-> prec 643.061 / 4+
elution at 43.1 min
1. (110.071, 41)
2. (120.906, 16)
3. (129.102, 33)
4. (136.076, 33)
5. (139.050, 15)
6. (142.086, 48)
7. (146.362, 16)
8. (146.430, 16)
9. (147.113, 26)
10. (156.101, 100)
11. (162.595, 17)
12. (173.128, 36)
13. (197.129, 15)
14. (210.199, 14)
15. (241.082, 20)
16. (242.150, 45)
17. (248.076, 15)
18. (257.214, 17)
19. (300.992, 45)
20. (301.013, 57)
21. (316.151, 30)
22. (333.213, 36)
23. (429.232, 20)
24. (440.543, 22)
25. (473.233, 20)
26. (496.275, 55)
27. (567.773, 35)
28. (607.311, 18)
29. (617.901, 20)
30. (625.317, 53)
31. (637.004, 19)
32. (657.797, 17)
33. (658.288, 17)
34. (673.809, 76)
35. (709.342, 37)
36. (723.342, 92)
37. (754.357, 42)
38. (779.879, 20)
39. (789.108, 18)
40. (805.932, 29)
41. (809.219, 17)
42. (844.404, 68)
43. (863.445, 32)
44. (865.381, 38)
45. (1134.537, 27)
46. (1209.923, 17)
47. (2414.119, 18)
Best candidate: LQQFFNHHM(ox)FVLEQEEYK(cm)K
Confidence: 0.75
Not ruled out: something else (0.25)
Observed mass: 2568.215 Da
Assignments:
- b11++, 723.34
- b10++, 673.81
- b13++, 844.40
- y3, 496.28
- y4, 625.32
- b2, 242.15
- y5, 754.36
- immonium H, 110.07
- y2, 333.21
- immonium Y, 136.08
- y1-H2O, 129.10
- y1, 147.11
- b12++, 779.88
- y4-H2O, 607.31

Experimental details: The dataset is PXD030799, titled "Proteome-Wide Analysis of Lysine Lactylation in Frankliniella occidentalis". The sample comes from Frankliniella sp. BIOUG14947-G11. Sample details: material: whole insect; extract: anti-lactyllysine immunoaffinity enrichment. The proteins underwent trypsin digestion. MS instrument: Q Exactive HF | fragmentation: HCD.